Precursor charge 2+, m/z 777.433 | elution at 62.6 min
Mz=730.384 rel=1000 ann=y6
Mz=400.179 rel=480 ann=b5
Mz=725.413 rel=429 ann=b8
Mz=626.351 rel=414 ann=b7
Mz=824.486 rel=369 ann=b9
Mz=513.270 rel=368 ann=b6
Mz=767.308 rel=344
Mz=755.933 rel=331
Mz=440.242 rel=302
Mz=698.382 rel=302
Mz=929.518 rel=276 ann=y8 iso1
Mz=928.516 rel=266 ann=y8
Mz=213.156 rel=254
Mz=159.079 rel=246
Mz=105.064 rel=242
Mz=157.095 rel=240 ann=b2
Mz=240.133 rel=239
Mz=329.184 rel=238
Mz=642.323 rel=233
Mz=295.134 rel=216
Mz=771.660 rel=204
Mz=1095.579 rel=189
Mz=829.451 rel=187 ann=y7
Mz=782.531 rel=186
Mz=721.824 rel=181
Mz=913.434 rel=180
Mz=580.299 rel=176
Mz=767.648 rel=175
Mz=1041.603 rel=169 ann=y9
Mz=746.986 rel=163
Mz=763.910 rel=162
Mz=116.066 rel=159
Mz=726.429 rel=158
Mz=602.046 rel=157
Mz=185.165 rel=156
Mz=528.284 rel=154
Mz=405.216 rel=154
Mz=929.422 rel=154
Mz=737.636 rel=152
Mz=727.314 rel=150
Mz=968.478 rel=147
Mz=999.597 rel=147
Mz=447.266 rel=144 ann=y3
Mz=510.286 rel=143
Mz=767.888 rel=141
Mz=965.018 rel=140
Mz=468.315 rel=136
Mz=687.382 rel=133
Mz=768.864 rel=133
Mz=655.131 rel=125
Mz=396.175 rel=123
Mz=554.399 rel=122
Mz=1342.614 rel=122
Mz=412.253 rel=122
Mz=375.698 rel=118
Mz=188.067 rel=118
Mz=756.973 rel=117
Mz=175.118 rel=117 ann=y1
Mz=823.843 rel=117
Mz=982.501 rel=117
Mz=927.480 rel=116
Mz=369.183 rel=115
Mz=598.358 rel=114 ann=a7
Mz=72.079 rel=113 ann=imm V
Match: VGAGDIIVVPADTK(+43.01)R
ID confidence: 0.90
Calculated mass: 1552.8573 Da; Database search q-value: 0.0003; Neutral mass: 1552.851 Da; Residues whose order the peaks leave open: V1-G2, A3-D5, P10-D12, T13-K14

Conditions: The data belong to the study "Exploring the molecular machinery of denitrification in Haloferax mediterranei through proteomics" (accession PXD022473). The specimen is from Haloferax mediterranei ATCC 33500. Recorded for this sample: strain: R-4 (ATCC 33500); material: membrane fraction (detergent micelles); genotype: wild type; treatment: anaerobic with 50 mM nitrate (denitrifying); time: 6 days anaerobic incubation; medium: 20% salt water with 0.5% yeast extract; extract: Triton X-100 solubilised membrane proteins; method: reversed-phase peptide LC, positive ESI QTOF, Auto MS/MS. The protease here was trypsin. Fragmentation | CID.